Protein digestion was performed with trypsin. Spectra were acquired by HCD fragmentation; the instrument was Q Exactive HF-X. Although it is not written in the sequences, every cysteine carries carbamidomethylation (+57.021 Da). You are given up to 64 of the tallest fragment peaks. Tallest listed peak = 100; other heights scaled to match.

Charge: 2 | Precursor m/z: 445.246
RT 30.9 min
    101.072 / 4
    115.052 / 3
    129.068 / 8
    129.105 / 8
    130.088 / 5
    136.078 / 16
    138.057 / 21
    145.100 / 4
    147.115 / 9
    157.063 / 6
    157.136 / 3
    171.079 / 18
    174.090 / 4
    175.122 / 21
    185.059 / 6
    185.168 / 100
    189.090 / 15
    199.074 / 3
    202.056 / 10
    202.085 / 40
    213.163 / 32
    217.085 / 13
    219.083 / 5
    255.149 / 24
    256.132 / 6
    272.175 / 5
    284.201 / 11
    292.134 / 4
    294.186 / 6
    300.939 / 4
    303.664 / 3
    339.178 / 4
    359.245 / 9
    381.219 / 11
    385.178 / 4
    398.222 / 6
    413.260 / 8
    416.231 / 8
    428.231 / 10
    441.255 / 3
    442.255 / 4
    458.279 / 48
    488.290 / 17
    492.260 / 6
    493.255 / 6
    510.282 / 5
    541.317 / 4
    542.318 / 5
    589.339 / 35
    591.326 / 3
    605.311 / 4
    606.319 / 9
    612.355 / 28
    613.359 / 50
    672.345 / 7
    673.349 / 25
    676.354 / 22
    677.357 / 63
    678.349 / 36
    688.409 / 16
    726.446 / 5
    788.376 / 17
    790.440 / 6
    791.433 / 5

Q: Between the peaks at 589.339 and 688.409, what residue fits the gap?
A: A difference of 99.070 is observed; it matches valine (V), residue mass 99.068.

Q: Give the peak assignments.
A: y1 (175.122), y3 (359.245), y4 (488.290), y5 (589.339), y6 (688.409), b2 (202.085), b2-NH3 (185.059), b4-NH3 (385.178), a2 (174.090)

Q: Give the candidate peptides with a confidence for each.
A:
* SNVTEAIR	99%